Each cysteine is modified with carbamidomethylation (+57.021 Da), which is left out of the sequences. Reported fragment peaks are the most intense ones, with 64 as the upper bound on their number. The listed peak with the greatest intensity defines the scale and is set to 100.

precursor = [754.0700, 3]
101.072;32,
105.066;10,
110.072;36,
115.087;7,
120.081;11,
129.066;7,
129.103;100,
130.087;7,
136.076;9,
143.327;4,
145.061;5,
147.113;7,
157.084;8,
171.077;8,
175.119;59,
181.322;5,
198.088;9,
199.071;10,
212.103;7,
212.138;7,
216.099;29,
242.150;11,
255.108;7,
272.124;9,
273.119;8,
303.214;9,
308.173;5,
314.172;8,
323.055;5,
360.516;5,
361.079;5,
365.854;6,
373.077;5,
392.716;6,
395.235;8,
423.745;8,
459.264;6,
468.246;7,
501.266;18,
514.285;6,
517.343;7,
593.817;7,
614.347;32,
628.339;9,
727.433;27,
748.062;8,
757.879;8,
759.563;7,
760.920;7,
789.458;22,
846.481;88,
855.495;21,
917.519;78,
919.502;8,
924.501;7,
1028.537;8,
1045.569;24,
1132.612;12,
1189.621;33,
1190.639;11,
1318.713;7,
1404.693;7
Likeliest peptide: KTAAELLQSQ(deam)GSQAGGSQTLKR
Probability correct: 60%
Alternatives: KTAAELLQSQGSQAGGSQTLKR isolated at M+1 (prob. 35%)
From protein: Septin-6 (SEPTIN6, Q14141)
Peak annotations (top candidate):
ion	m/z
immonium Q	101.072
internal-AG	129.066
internal-GS	145.061
y1	175.119
internal-QS-H2O	198.088
b2-H2O	212.138
internal-QS	216.099
internal-LQ	242.150
internal-GSQ-H2O	255.108
internal-AAE	272.124
internal-GSQ	273.119
y2	303.214
internal-AEL	314.172
y7++	395.235
y8++	423.745
y9++	459.264
b5	501.266
y10-H2O++	514.285
y4	517.343
b6	614.347
b7	727.433
prec-H2O+++	748.062
y7	789.458
y8	846.481
b8	855.495
y9	917.519
b9-H2O	924.501
y10-NH3	1028.537
y10	1045.569
y11	1132.612
y12	1189.621

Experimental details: Taxonomy: Homo sapiens. Conditions of this sample: material: PBMC culture supernatant; treatment: inflammatory stimulation plus dexamethasone; method: Q Exactive LC-MS/MS. Cleavage enzyme: trypsin. Fragmentation technique: HCD.